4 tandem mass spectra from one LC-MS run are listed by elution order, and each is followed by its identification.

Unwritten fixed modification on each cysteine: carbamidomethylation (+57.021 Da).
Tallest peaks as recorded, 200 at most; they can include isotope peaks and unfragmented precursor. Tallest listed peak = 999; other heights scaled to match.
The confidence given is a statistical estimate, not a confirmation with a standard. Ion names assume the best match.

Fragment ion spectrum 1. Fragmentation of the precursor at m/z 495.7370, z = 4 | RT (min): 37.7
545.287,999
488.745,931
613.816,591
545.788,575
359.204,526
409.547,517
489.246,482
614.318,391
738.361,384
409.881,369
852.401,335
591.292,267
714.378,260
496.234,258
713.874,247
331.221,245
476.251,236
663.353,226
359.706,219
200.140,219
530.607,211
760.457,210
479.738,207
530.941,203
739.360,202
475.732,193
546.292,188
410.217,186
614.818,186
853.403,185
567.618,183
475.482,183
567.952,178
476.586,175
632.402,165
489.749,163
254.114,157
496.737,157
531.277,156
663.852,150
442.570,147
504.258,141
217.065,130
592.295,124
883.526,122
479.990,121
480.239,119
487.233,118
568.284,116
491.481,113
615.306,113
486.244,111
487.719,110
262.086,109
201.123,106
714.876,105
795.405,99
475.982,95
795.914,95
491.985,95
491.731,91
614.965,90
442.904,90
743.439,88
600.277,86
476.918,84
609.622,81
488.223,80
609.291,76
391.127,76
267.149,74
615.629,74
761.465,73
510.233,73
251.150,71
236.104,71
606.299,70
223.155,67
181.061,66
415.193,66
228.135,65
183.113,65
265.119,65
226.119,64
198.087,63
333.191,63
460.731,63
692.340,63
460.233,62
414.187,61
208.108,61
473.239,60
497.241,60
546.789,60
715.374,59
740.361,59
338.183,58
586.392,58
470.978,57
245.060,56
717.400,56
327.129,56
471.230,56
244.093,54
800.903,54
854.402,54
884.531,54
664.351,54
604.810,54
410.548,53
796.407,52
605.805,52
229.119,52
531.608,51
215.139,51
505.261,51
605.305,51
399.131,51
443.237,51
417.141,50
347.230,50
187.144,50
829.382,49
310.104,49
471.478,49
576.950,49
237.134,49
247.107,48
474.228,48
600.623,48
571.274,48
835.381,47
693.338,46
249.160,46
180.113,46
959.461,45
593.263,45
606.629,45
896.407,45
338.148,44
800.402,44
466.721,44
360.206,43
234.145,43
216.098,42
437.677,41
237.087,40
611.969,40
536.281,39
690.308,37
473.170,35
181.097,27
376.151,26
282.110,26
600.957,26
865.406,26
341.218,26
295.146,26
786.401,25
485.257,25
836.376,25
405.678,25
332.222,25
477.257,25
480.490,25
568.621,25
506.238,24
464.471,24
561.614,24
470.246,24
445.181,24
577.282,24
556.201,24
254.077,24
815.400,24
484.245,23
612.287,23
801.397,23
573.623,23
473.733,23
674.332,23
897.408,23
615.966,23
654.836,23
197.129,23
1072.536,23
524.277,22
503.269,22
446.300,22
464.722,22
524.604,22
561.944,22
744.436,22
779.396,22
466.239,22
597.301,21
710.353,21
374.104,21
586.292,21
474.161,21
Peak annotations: 331.22: y2; 503.27: y4; 717.40: y6; 359.20: y6++; 460.23: y8++; 488.75: y9++; 545.29: y10++; 613.82: y11++; 409.55: y11+++; 663.35: y12++; 442.57: y12+++; 713.87: y13++; 476.25: y13+++; 795.41: y14++; 530.61: y14+++; 573.62: y15+++; 262.09: b2; 391.13: b3; 485.26: y4-H2O; 486.24: y4-NH3; 815.40: y7-NH3; 959.46: y9-NH3; 479.74: y9-H2O++; 1072.54: y10-NH3; 536.28: y10-H2O++; 604.81: y11-H2O++; 654.84: y12-NH3++; 786.40: y14-H2O++; 198.09: b2-CH4SO; 245.06: b2-NH3; 327.13: b3-CH4SO; 374.10: b3-NH3; 690.31: b6-CH4SO; 437.68: b7-NH3++; 491.48: precursor-NH3++++; 183.11: int. TV-H2O; 187.14: int. TL-CO; 197.13: int. TL-H2O; 201.12: int. TV; 215.14: int. TL; 216.10: int. NE-CO; 223.16: int. HL-CO; 237.13: int. VH; 244.09: int. NE; 247.11: int. YT-H2O; 251.15: int. HL; 265.12: int. YT; 338.18: int. TVH; 332.22: y2 M+1; 359.71: y6++ M+1; 360.21: y6++ M+2; 409.88: y11+++ M+1; 410.22: y11+++ M+2; 410.55: y11+++ M+3; 442.90: y12+++ M+1; 443.24: y12+++ M+2; 460.73: y8++ M+1; 476.59: y13+++ M+1; 476.92: y13+++ M+2; 477.26: y13+++ M+3; 480.24: y9-H2O++ M+1; 489.25: y9++ M+1; 489.75: y9++ M+2; 491.73: precursor-NH3++++ M+1; 491.99: precursor-NH3++++ M+2; 530.94: y14+++ M+1; 531.28: y14+++ M+2; 531.61: y14+++ M+3; 545.79: y10++ M+1; 546.29: y10++ M+2; 546.79: y10++ M+3; 614.32: y11++ M+1; 614.82: y11++ M+2; 663.85: y12++ M+1; 664.35: y12++ M+2; 714.38: y13++ M+1; 714.88: y13++ M+2; 715.37: y13++ M+3; 795.91: y14++ M+1
Rank 1: M[Oxidation]NEYTVHLGSDTLGDRR - 99%
From protein: Kallikrein-7 (KLK7, P49862) | Taxon: Homo sapiens | Precursor neutral mass: 1978.919 Da

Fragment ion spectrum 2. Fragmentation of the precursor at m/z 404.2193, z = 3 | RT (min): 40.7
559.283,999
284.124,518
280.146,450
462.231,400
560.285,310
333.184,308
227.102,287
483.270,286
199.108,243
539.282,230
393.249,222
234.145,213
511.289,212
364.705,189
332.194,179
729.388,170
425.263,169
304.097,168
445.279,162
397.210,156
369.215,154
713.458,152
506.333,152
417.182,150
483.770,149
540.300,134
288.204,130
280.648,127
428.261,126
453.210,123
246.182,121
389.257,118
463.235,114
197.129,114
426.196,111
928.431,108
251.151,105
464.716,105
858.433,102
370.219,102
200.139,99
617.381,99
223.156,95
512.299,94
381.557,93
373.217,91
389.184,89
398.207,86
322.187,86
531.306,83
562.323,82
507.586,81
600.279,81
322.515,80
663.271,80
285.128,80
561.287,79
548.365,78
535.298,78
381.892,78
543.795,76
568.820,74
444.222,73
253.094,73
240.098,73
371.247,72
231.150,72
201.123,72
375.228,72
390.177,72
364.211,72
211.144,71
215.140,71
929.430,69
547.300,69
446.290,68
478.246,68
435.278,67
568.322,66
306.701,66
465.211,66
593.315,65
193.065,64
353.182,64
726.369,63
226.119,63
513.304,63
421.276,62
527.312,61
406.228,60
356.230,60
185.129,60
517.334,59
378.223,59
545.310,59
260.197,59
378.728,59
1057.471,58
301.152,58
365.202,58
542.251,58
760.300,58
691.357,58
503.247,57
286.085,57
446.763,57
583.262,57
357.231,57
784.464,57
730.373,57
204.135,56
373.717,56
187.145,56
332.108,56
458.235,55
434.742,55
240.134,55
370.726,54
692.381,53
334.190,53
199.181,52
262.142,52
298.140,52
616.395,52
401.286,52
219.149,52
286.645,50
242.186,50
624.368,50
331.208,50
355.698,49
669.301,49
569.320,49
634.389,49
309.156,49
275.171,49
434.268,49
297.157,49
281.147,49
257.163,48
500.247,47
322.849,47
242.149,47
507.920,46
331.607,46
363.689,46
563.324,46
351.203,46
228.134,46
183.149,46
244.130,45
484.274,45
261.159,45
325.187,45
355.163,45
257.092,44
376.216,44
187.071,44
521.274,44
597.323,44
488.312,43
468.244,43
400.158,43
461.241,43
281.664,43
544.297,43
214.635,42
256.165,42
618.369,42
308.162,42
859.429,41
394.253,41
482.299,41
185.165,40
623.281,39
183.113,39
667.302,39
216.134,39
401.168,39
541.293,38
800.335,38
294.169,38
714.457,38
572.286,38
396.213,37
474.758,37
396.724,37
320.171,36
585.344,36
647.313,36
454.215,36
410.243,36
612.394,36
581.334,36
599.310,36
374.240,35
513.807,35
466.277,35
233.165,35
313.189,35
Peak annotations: 333.18: y3; 462.23: y4; 559.28: y5; 280.15: y5++; 729.39: y7; 365.20: y7++; 858.43: y8; 478.25: y9++; 256.17: b3; 539.28: b6; 444.22: y4-H2O; 542.25: y5-NH3; 521.27: b6-H2O; 511.29: a6; 284.12: int. PEG; 298.14: int. PEA; 397.21: int. LPEG; 280.65: y5++ M+1; 281.15: y5++ M+2; 285.13: int. PEG M+1; 334.19: y3 M+1; 463.24: y4 M+1; 560.29: y5 M+1; 561.29: y5 M+2; 859.43: y8 M+1
Rank 1: AALPEGLPEASR - 99%
From protein: Growth/differentiation factor 15 (GDF15, Q99988) | Taxon: Homo sapiens | Precursor neutral mass: 1209.636 Da
Likely co-fragmented peptide: RHVFGESDELIGQK, charge 4, m/z 404.46; its peaks: 275.17: y2; 294.17: b2; 332.19: y3; 445.28: y4; 597.32: b5; 726.37: b6; 928.43: b8; 1057.47: b9

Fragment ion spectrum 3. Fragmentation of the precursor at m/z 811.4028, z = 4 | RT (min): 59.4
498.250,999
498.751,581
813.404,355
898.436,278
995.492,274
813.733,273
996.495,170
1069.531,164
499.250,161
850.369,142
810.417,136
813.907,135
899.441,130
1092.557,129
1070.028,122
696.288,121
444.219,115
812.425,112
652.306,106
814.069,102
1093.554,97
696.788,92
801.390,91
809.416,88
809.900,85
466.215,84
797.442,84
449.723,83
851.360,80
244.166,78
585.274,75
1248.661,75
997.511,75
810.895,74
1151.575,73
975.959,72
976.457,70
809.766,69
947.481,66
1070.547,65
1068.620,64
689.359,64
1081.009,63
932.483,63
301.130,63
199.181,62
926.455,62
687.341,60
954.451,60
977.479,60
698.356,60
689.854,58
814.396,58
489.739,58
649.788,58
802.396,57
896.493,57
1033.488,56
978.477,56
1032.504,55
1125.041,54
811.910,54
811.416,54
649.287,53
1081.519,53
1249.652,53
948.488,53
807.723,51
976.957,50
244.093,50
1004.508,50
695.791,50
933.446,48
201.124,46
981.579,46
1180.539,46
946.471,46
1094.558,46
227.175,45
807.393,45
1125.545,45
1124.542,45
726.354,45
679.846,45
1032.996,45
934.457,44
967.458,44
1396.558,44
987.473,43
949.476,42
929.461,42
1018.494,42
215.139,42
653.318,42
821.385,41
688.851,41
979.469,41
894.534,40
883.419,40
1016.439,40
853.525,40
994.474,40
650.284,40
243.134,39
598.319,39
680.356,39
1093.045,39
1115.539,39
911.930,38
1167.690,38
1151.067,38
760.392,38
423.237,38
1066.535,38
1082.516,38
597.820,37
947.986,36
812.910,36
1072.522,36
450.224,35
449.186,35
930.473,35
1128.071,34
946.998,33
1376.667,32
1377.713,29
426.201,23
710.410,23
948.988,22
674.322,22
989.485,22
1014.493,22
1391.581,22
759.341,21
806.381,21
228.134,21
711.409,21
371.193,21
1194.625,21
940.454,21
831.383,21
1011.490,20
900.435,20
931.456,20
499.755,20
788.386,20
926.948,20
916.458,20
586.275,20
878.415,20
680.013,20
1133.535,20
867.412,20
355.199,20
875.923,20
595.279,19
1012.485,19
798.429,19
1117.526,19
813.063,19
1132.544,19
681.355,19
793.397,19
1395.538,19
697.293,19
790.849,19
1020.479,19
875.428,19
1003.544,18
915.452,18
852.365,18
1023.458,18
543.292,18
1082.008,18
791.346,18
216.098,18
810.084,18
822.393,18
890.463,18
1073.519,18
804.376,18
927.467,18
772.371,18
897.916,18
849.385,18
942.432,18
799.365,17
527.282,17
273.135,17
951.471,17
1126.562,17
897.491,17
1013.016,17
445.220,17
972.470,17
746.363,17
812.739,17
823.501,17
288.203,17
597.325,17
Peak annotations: 444.22: y4; 543.29: y5; 687.34: y7; 801.39: y8; 898.44: y9; 449.72: y9++; 995.49: y10; 498.25: y10++; 1066.54: y11; 896.49: y17++; 1180.54: b11; 975.96: b18++; 1032.50: b19++; 1124.54: b21++; 426.20: y4-H2O; 977.48: y10-H2O; 489.74: y10-NH3++; 931.46: b9-H2O; 967.46: b18-NH3++; 1115.54: b21-H2O++; 355.20: int. PEK; 597.33: int. PEKIE; 710.41: int. PEKIEI; 445.22: y4 M+1; 450.22: y9++ M+1; 498.75: y10++ M+1; 499.25: y10++ M+2; 499.76: y10++ M+3; 711.41: int. PEKIEI M+1; 802.40: y8 M+1; 899.44: y9 M+1; 976.46: b18++ M+1; 976.96: b18++ M+2; 978.48: y10-H2O M+1; 996.50: y10 M+1; 1125.04: b21++ M+1; 1125.55: b21++ M+2
Rank 1: GVLSQAM[Oxidation]VM[Oxidation]CASSPEKIEILAPPNGSVPGDR - 90%
From protein: Aminoacyl tRNA synthase complex-interacting multifunctional protein 1 (AIMP1, Q12904) | Taxon: Homo sapiens | Precursor neutral mass: 3241.582 Da

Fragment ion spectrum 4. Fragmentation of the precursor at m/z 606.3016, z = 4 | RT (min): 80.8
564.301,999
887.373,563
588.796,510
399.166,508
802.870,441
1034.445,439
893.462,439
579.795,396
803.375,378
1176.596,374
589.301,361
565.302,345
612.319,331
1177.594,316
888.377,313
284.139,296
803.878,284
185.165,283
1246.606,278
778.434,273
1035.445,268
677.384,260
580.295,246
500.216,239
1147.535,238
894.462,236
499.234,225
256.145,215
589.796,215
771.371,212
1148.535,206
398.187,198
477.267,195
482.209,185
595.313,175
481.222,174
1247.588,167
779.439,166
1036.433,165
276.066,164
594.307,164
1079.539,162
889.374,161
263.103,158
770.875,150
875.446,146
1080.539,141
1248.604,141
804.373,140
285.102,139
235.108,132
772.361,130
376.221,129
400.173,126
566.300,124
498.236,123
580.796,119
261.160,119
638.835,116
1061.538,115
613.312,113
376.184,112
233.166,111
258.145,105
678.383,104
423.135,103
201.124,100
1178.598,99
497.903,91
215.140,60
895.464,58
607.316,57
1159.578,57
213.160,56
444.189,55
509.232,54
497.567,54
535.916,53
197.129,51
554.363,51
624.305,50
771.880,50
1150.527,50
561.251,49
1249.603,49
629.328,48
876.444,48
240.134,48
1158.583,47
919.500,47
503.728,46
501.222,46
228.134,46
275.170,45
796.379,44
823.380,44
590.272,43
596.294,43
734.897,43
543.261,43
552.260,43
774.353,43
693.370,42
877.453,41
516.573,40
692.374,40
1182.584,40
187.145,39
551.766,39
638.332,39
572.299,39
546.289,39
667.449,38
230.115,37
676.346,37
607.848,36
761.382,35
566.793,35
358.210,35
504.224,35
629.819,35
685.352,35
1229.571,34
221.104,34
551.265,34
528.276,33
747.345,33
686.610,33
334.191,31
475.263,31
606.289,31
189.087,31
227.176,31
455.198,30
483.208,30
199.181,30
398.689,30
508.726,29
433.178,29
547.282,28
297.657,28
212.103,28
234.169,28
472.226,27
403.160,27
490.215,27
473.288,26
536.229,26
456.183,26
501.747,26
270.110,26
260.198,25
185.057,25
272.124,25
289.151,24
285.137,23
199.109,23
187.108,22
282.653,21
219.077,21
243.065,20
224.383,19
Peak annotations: 275.17: y2; 376.22: y3; 477.27: y4; 564.30: y5; 282.65: y5++; 677.38: y6; 778.43: y7; 893.46: y8; 1079.54: y9; 1176.60: y10; 588.80: y10++; 638.33: y11++; 285.10: b2; 398.19: b3; 499.23: b4; 612.32: b5; 772.36: b6; 887.37: b7; 444.19: b7++; 1034.45: b8; 1147.54: b9; 1246.61: b10; 258.15: y2-NH3; 358.21: y3-H2O; 546.29: y5-H2O; 547.28: y5-NH3; 875.45: y8-H2O; 1061.54: y9-H2O; 1158.58: y10-H2O; 1159.58: y10-NH3; 579.80: y10-H2O++; 629.33: y11-H2O++; 629.82: y11-NH3++; 221.10: b2-CH4SO; 334.19: b3-CH4SO; 481.22: b4-H2O; 594.31: b5-H2O; 297.66: b5-H2O++; 823.38: b7-CH4SO; 508.73: b8-H2O++; 185.17: int. IV-CO; 187.15: int. IT-CO; 189.09: int. ST; 197.13: int. VP; 201.12: int. LS; 212.10: int. TQ-H2O; 213.16: int. IV; 215.14: int. IT; 230.12: int. TQ; 233.17: int. FI-CO; 235.11: int. DF-CO; 256.15: int. PW-CO; 261.16: int. FI; 263.10: int. DF; 276.07: int. CD; 284.14: int. PW; 399.17: int. PWD; 403.16: int. WDT; 423.14: int. CDF; 498.24: int. VPWD; 500.22: int. PWDT; 234.17: int. FI-CO M+1; 400.17: int. PWD M+1; 501.22: int. PWDT M+1; 565.30: y5 M+1; 566.30: y5 M+2; 580.30: y10-H2O++ M+1; 580.80: y10-H2O++ M+2; 589.30: y10++ M+1; 678.38: y6 M+1; 779.44: y7 M+1; 876.44: y8-H2O M+1; 877.45: y8-H2O M+2; 888.38: b7 M+1; 889.37: b7 M+2; 894.46: y8 M+1; 895.46: y8 M+2; 1035.45: b8 M+1; 1080.54: y9 M+1; 1148.54: b9 M+1; 1177.59: y10 M+1; 1178.60: y10 M+2
Rank 1: M[Oxidation]HITLCDFIVPWDTLSTTQK - 99%
From protein: Metalloproteinase inhibitor 2 (TIMP2, P16035) | Taxon: Homo sapiens | Precursor neutral mass: 2421.177 Da

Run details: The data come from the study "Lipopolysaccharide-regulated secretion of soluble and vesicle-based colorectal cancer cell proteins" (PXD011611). Organism: Homo sapiens. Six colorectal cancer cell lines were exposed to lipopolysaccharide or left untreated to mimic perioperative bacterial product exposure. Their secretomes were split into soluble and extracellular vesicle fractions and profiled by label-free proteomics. Sample details: health: colorectal cancer. Protein cleavage by trypsin. Data were collected with HCD fragmentation on Q Exactive.